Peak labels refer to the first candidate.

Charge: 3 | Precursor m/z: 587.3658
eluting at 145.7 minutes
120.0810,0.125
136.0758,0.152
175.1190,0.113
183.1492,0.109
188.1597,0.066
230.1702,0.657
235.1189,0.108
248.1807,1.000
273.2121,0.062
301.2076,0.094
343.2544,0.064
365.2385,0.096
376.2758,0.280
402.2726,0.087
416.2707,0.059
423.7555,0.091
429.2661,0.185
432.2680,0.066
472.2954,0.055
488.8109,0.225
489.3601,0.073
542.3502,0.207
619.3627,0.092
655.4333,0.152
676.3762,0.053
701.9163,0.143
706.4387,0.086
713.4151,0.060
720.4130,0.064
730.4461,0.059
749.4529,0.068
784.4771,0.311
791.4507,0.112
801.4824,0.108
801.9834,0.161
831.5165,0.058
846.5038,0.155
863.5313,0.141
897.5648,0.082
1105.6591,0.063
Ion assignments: y1 +K(tmt) 376.2758; y5 863.5313; y5++ 432.2680; y6++ +L 488.8109; y7 +E 1105.6591; y10++ +QLL 730.4461; b1 +(tmt)-A 301.2076; b2 +Q 429.2661; b3 +L 542.3502; b4 +L 655.4333; b5 +E 784.4771; b6 +L 897.5648; y4-NH3 749.4529; y5-NH3 846.5038; y5-NH3++ 423.7555; a1 273.2121; Y immonium 136.0758; whole tag 230.1702
First choice: (tmt)-AQLLELPYARK(tmt)
Match probability: 0.99
Modifications: a TMT 6/10/11-plex tag on the N-terminus and a TMT 6/10/11-plex tag on K11
Formula: C76[13C]8H140N18[15N]2O20
Precursor mass error: -0.3 ppm
Intensity explained: 51%
Backbone bonds with an ion: 7 of 10
Source protein: Serpin B9 (SERPINB9, P50453)
Protein's organism: Homo sapiens
Measured neutral mass: 1759.076 Da

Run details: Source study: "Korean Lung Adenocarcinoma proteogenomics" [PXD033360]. Organism: Homo sapiens. Recorded for this sample: material: lung tissue; clinical group: never-smoker lung adenocarcinoma without EGFR or ALK alteration; extract: tryptic peptides, high-pH reversed-phase fraction, global proteome; fraction: 24. The digestion used trypsin. For these measurements the instrument was Q Exactive and fragmentation was done by HCD.